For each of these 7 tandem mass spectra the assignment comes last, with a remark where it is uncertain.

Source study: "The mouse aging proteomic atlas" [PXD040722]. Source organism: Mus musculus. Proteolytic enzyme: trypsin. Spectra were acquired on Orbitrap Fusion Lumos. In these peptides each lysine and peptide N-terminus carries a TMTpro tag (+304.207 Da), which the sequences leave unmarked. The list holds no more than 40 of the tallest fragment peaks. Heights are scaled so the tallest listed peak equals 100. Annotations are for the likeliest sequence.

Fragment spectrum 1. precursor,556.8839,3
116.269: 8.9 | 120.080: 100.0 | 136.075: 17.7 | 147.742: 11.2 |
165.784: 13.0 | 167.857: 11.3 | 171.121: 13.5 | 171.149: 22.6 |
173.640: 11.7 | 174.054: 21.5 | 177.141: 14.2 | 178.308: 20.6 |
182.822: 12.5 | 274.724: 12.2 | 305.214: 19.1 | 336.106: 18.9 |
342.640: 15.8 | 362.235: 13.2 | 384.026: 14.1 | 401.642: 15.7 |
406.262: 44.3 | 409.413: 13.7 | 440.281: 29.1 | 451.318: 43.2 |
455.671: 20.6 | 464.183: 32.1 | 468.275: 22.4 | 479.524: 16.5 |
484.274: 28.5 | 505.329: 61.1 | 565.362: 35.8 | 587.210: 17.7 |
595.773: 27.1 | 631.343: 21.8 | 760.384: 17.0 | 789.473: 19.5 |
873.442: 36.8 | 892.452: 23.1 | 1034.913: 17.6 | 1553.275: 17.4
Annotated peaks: none
Possible sequences: no peptide assigned

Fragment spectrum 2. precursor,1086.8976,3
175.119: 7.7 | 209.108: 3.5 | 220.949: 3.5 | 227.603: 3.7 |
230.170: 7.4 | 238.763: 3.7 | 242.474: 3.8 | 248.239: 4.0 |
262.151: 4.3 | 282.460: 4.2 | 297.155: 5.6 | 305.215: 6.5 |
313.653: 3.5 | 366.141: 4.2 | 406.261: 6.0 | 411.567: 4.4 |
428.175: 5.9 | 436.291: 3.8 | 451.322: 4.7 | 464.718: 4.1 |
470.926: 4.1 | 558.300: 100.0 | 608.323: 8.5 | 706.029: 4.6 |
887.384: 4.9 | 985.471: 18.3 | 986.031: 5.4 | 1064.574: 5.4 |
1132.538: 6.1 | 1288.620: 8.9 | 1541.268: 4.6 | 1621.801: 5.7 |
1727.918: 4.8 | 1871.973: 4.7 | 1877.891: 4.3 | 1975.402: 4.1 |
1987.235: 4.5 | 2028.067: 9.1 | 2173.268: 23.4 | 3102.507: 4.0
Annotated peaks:
y1 +R 175.119
y2 +S 262.151
y5 +PAQ 558.300
y9 985.471
y10 +F 1132.538
y12 +GV 1288.620
b1 +T 406.261
b3 +SD 608.323
b10 1727.918
b12 +SG 1871.973
b13^2 +V 986.031
b14 +G 2028.067
PAQ internal 297.155
PSQD internal 428.175
intact tag 305.215
Possible sequences:
#1 TSDQTLSKEESGVGVFPSQDPAQSR (high)
Bonds covered: 11 of 24

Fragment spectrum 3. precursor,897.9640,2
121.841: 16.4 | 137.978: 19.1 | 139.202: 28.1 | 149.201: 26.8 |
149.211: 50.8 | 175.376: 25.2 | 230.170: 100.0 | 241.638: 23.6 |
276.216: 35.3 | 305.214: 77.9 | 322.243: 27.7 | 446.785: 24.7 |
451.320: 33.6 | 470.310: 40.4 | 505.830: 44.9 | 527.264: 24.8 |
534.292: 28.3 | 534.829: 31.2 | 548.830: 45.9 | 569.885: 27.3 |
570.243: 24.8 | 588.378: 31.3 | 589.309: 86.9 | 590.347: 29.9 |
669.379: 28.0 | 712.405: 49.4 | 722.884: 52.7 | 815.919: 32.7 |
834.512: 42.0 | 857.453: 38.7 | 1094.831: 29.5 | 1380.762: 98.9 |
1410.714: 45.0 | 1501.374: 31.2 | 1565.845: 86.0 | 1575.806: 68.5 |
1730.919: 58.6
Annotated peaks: none
Possible sequences: no reliable match

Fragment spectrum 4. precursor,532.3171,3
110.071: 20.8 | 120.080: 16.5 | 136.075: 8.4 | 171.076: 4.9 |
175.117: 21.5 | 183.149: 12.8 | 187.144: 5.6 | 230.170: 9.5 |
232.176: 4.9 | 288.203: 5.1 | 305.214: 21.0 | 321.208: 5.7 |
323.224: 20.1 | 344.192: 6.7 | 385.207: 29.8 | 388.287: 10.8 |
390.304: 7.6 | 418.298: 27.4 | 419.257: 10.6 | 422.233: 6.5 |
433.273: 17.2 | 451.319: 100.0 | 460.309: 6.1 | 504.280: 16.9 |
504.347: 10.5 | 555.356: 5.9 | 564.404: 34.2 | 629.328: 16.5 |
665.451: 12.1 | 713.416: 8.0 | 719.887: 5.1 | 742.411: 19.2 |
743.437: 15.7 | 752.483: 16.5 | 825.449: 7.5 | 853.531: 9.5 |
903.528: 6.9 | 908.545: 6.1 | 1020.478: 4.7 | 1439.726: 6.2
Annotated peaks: none
Possible sequences: not identified

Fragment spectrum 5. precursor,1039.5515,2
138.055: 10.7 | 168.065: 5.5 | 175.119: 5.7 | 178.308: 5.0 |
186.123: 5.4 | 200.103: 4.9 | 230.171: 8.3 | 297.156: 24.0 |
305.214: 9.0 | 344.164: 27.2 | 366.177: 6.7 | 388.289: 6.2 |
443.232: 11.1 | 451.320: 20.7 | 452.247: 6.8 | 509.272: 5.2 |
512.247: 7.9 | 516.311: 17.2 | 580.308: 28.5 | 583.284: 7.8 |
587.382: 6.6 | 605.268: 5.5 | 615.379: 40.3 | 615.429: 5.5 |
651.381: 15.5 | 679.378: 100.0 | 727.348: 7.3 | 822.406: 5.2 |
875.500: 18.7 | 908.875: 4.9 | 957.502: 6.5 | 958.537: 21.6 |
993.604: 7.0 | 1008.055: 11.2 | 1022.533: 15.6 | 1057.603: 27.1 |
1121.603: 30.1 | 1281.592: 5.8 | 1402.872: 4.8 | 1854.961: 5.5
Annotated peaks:
y10 957.502
b1 +M(ox) 452.247
b2 +G 509.272
b3 +A 580.308
b4 +V 679.378
b6 +PV 875.500
b7 +M(ox) 1022.533
b8 +V 1121.603
b3-CH4SO 516.311
b4-CH4SO 615.379
b7-CH4SO 958.537
b8-CH4SO 1057.603
a4 651.381
PAQ internal 297.156
PVM(ox) internal 344.164
VPVM(ox) internal 443.232
PAQSQ internal 512.247
PAQSQA internal 583.284
intact tag 305.214
Possible sequences:
#1 M(ox)GAVPVM(ox)VPAQSQAGSLV (high)
Bonds covered: 7 of 17

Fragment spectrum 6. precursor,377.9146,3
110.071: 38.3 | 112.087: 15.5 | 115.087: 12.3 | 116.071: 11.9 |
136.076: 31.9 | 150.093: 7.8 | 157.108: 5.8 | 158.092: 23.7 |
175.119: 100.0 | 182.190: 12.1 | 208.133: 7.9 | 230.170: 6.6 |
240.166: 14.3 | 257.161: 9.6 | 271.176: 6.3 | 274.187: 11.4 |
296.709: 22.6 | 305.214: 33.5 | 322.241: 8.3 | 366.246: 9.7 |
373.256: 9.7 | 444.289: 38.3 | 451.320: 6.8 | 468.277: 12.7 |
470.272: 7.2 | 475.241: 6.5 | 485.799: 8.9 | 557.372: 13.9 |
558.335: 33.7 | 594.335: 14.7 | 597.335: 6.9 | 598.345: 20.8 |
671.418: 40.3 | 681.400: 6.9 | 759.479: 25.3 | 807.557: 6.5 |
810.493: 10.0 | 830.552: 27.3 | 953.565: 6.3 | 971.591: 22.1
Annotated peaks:
y1 +R 175.119
y2 +V 274.187
y3 +V 373.256
y5 +AN 558.335
y6 +L 671.418
b4 759.479
y1-H2O 157.108
y1-NH3 158.092
y2-NH3 257.161
y4-NH3 470.272
b2-NH3 557.372
imm. R-NH3 112.087
intact tag 305.214
Possible sequences:
#1 RLANVVR (high)
Bonds covered: 5 of 6

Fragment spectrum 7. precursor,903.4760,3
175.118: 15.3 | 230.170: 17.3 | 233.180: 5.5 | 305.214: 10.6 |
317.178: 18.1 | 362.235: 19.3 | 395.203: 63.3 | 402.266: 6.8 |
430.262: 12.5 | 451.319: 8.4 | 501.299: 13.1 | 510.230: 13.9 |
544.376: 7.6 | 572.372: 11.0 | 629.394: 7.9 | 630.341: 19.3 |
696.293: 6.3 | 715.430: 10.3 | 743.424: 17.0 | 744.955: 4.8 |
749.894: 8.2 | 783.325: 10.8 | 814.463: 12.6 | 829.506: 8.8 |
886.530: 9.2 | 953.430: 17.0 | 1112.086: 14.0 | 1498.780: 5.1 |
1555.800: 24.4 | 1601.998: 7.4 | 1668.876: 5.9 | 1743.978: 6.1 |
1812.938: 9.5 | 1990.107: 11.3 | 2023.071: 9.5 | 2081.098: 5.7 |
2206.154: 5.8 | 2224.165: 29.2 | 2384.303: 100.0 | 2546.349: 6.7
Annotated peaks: none
Possible sequences: unknown